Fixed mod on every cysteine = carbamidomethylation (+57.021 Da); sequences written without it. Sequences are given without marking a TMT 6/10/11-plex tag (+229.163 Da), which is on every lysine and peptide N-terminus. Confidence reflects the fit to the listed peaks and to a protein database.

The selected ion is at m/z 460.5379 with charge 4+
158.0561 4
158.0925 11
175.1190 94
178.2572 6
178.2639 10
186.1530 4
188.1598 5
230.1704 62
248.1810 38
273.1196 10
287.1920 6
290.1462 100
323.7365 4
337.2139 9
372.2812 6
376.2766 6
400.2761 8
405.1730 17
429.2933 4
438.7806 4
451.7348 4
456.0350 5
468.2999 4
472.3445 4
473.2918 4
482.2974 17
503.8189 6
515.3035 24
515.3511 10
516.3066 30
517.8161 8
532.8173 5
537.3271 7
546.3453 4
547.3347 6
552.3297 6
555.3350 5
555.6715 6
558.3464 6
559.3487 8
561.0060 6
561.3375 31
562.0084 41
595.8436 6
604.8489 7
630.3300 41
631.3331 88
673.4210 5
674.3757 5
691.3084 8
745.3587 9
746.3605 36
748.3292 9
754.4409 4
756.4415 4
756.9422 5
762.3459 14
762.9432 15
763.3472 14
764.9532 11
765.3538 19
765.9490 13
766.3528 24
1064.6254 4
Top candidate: SKTTSASSVKR
ID confidence: near certain, 99%
Mods: only the fixed ones | Molecular formula: C70[13C]12H146N19[15N]3O24 | Error: +1.7 ppm | Intensity explained: 28% | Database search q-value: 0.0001 | Observed mass: 1838.122 Da | Order not fixed by the main ion series: S1-T3, V9-K10
Labelled peaks: y(1)-NH3 158.0925, y(1) 175.1190, intact tag 230.1704, b(4)²⁺ 438.7806, precursor-H2O⁴⁺ 456.0350, b(5)-H2O²⁺ 473.2918, b(5)²⁺ 482.2974, y(2)-NH3 515.3511, b(6)²⁺ 517.8161, y(8)²⁺ 532.8173, b(7)-H2O²⁺ 552.3297, b(10)³⁺ 555.6715, b(7)²⁺ 561.3375, b(8)-H2O²⁺ 595.8436, b(8)²⁺ 604.8489, y(8) 1064.6254

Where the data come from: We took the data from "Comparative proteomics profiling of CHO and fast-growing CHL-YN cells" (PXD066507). The analysed material came from Cricetulus griseus. The enzyme used for digestion was trypsin. The instrument was Orbitrap Fusion Lumos, and the fragmentation method was HCD.